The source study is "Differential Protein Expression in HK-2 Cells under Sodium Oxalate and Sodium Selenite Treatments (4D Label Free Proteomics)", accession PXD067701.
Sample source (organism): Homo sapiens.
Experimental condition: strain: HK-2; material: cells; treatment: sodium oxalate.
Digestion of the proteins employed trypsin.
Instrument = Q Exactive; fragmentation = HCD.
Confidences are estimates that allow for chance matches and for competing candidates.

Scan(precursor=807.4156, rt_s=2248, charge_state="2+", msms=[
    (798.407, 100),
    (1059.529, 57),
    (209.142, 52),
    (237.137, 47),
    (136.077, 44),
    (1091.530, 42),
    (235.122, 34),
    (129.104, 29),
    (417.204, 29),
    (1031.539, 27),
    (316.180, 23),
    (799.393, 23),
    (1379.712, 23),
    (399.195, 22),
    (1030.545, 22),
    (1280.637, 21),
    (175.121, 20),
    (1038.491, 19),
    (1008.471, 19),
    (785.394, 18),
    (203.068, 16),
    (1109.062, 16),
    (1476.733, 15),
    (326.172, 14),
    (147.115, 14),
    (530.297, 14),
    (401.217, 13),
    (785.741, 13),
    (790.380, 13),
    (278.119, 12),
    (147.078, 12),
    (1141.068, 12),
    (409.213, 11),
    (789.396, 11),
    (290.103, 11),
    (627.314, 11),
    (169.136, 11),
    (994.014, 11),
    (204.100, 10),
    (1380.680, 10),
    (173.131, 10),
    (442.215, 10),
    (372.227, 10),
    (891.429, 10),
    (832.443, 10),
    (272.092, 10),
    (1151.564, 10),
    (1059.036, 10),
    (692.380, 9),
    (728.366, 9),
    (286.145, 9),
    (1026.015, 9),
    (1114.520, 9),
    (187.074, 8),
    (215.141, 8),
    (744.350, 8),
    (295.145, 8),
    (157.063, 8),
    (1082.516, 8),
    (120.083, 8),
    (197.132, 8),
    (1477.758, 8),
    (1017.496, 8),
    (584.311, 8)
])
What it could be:
1. HPVEIFYTPEPER (99%)
Theoretical neutral mass: 1612.7886 Da | Precursor error: +17.4 ppm | Cleavages seen: 10 of 12 | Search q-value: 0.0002 | Protein: ATP-dependent RNA helicase DHX15 (DHX15, O43143) | Residues: 317-329 | Protein's organism: Homo sapiens | Measured neutral mass: 1612.817 Da | Cleavage: one end was not made by the enzyme | Order not fixed by the main ion series: P9-E10, P11-E12
Annotated peaks: y1 = 175.121 | y3 = 401.217 | y5 = 627.314 | y6 = 728.366 | y7 = 891.429 | y8 = 1038.491 | y9 = 1151.564 | y10 = 1280.637 | y11 = 1379.712 | y12 = 1476.733 | b2 = 235.122 | b3-18 = 316.180 | parent-18^2 = 798.407 | internal PVE = 326.172 | Imm-F = 120.083 | Imm-Y = 136.077